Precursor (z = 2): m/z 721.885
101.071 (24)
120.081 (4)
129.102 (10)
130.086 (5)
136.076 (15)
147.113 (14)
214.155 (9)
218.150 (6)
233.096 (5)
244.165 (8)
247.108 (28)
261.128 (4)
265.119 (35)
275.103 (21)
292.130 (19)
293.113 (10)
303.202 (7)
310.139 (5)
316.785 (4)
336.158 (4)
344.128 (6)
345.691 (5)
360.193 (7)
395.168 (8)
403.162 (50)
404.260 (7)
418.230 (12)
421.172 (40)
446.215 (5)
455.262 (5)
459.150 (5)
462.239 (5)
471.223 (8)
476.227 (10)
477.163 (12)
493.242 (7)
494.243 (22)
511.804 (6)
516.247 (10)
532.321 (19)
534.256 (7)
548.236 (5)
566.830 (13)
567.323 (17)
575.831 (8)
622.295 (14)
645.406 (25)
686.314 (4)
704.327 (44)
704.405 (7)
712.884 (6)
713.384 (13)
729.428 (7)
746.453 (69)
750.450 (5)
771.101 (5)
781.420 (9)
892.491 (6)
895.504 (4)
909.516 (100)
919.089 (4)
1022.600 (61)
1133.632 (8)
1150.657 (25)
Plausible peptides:
- EYQLYTLQTRK | 99%
Modifications: none
Elemental formula: C65H103N17O20
Calculated mass: 1441.7565 Da
Share of listed intensity explained: 67%
Cleavages seen: 8 of 10
Observed mass: 1441.755 Da
Stretches of unproven order: E1-Y2, T9-R10
What each peak is: 909.52 is y7 | 746.45 is y6 | 1022.60 is y8 | 403.16 is b3-H2O | 421.17 is b3 | 265.12 is a2 | 645.41 is y5 | 1150.66 is y9 | 101.07 is imm. Q | 275.10 is b2-H2O | 292.13 is internal YQ | 532.32 is y4 | 567.32 is y9-NH3++ | 136.08 is imm. Y | 147.11 is y1 | 566.83 is y9-H2O++ | 129.10 is y1-H2O | 293.11 is b2 | 516.25 is b4-H2O | 575.83 is y9++ | 1133.63 is y9-NH3 | 404.26 is y3 | 534.26 is b4 | 729.43 is y6-NH3 | 892.49 is y7-NH3 | 511.80 is y8++ | 712.88 is precursor-H2O++ | 130.09 is y1-NH3 | 455.26 is y7++

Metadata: Sample origin: Prevotella intermedia ATCC 25611 = DSM 20706. Sample details: strain: ATCC 25611; medium: brain-heart infusion and tryptic soy broth with hemin, vitamin K and cysteine; time: 24 h growth. Digestion was done with trypsin. Which instrument? Orbitrap Fusion Lumos.